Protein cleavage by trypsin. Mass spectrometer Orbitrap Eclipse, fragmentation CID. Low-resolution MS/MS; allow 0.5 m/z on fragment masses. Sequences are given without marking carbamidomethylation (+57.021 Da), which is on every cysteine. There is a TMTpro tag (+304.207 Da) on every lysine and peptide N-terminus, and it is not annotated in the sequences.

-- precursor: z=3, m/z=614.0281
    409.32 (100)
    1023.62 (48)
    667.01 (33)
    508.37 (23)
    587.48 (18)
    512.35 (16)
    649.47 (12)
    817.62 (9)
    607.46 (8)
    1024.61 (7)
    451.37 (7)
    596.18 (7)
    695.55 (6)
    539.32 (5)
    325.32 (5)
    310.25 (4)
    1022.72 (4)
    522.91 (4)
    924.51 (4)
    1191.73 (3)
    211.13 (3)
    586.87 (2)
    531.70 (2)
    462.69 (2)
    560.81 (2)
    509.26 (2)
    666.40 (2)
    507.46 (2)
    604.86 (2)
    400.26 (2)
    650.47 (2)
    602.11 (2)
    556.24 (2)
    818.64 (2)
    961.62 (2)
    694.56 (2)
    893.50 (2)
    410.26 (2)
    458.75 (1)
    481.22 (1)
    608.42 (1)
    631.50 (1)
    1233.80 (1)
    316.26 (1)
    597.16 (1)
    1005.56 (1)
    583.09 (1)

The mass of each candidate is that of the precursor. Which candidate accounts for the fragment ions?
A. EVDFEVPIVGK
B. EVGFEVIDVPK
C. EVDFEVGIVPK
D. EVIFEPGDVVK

Which one? A, EVDFEVPIVGK. Matching the b and y ions to the spectrum gives 11 for A, 1 for B, 8 for C and 4 for D.

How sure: firm, 99%
Marked peaks: 451.37: y1, 508.37: y2, 607.46: y3, 817.62: y5, 409.32: y5++, 924.51: b5, 462.69: b5++, 1023.62: b6, 512.35: b6++, 560.81: b7++, 667.01: b9++, 509.26: y2 isotope, 608.42: y3 isotope, 818.64: y5 isotope, 1024.61: b6 isotope